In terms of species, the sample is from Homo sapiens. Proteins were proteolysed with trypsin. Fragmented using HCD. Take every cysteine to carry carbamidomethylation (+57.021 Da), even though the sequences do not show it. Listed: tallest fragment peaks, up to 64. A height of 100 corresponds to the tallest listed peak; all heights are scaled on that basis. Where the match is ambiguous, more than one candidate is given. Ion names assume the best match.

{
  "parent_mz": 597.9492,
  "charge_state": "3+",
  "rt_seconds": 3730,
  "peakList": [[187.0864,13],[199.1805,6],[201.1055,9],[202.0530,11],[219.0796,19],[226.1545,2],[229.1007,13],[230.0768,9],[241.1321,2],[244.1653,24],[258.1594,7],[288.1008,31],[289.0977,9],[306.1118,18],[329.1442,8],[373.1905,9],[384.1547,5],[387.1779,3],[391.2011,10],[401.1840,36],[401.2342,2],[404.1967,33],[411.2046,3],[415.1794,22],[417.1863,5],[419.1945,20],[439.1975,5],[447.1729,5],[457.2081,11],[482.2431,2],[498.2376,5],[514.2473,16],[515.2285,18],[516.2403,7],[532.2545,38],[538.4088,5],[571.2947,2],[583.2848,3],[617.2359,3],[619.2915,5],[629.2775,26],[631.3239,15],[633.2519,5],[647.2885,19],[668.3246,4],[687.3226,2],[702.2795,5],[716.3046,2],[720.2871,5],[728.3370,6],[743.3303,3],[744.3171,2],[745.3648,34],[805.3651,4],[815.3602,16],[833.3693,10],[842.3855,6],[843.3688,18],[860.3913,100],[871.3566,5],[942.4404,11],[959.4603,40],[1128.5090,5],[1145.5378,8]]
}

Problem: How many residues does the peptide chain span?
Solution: 15 residues long.

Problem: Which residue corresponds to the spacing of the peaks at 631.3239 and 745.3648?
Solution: The interval measures 114.0409 and matches asparagine (N), residue mass 114.0429.

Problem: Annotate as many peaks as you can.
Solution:
244.1653  y2
404.1967  y3
532.2545  y4
631.3239  y5
745.3648  y6
373.1905  y6^2
860.3913  y7
959.4603  y8
1145.5378  y9
687.3226  y11^2
219.0796  b2
306.1118  b3
419.1945  b4
647.2885  b6
833.3693  b7
226.1545  y2-H2O
514.2473  y4-H2O
515.2285  y4-NH3
728.3370  y6-NH3
842.3855  y7-H2O
843.3688  y7-NH3
942.4404  y8-NH3
1128.5090  y9-NH3
288.1008  b3-H2O
401.1840  b4-H2O
498.2376  b5-H2O
629.2775  b6-H2O
815.3602  b7-H2O
391.2011  a4
619.2915  a6
201.1055  int PM-CO
229.1007  int PM
230.0768  int DN
289.0977  int QC
329.1442  int VDN
415.1794  int PMW

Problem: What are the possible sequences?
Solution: AM[Oxidation]SIPMWVDNVQCPK (confidence 99%)